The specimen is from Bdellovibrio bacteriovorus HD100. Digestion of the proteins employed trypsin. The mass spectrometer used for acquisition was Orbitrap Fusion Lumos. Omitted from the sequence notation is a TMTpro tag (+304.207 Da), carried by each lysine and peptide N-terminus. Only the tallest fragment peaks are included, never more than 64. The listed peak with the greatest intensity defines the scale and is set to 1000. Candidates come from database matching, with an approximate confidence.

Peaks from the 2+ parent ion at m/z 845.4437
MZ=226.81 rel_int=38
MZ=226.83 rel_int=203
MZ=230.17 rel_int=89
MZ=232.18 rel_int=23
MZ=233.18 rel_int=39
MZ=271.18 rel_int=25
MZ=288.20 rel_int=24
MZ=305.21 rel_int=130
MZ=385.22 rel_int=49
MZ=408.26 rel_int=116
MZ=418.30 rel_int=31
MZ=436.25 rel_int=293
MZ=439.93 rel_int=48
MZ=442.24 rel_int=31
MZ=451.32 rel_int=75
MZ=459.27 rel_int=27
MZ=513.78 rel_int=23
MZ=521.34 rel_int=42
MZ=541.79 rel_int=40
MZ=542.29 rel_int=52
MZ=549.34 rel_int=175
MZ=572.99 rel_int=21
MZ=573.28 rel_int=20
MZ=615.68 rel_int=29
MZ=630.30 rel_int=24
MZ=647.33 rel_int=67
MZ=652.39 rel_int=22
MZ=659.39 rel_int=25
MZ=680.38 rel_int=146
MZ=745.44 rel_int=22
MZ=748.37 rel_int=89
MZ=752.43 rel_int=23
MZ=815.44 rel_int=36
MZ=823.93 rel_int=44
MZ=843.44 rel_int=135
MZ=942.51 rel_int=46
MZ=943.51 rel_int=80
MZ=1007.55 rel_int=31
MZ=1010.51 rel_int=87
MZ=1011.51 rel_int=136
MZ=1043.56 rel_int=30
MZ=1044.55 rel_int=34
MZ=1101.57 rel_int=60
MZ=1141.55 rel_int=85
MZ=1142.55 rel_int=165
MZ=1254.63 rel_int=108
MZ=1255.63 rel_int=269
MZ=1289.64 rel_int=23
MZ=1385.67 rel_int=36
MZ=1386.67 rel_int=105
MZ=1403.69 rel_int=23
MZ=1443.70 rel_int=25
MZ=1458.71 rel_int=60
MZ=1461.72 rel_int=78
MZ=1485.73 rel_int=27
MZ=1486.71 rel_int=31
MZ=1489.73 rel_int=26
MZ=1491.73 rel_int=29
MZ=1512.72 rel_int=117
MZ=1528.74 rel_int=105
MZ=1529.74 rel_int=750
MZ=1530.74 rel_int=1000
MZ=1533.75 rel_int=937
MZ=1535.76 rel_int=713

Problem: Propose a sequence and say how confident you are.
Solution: MLMYVTGMGNIR
Match confidence: 0.99

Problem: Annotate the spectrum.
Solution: 271.18 y(2)-NH3 | 288.20 y(2) | 305.21 intact tag | 385.22 y(3)-NH3 | 408.26 a(1) | 436.25 b(1) | 442.24 y(4)-NH3 | 459.27 y(4) | 521.34 a(2) | 549.34 b(2) | 573.28 y(5)-NH3 | 630.30 y(6)-NH3 | 647.33 y(6) | 652.39 a(3) | 680.38 b(3) | 748.37 y(7) | 815.44 a(4) | 843.44 b(4) | 942.51 b(5) | 1010.51 y(9) | 1043.56 b(6) | 1141.55 y(10) | 1254.63 y(11)